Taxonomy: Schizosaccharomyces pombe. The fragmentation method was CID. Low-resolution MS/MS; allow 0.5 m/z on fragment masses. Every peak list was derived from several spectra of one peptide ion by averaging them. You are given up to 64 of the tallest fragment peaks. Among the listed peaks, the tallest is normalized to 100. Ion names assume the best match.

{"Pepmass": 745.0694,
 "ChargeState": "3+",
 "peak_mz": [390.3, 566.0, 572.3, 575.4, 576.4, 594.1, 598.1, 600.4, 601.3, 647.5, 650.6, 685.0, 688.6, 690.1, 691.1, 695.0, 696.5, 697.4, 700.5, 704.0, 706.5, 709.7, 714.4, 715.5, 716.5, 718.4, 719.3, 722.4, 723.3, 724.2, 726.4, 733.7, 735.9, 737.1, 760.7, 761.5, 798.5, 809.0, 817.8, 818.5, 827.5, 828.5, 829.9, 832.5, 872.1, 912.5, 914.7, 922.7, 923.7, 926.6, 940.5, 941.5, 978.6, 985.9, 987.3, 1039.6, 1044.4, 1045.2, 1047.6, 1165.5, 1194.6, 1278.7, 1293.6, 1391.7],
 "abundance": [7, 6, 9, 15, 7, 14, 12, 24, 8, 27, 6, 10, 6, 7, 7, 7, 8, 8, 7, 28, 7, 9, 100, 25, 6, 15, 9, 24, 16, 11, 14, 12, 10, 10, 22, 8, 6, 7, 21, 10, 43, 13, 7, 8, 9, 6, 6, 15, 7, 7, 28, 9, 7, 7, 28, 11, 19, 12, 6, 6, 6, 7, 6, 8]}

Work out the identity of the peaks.
390.3 = y3, 575.4 = b5, 576.4 = b5 M+1, 594.1 = y10²⁺, 598.1 = b10²⁺, 600.4 = y5, 601.3 = y5 M+1, 647.5 = b11²⁺, 650.6 = y11²⁺, 695.0 = b12-H2O²⁺, 697.4 = y6-NH3, 704.0 = b12²⁺, 714.4 = y6, 715.5 = y6 M+1, 722.4 = b6, 760.7 = b13²⁺, 817.8 = b14²⁺, 827.5 = y7, 828.5 = y7 M+1, 829.9 = y14²⁺, 922.7 = b16²⁺, 940.5 = y8, 941.5 = y8 M+1, 987.3 = b17²⁺, 1039.6 = y9, 1044.4 = b18²⁺ or y18-H2O²⁺, 1047.6 = b9, 1194.6 = b10, 1293.6 = b11

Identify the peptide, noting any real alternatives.
KPSYVFPDLM(+15.99)VILNPLENK
Confidence: secure, 99%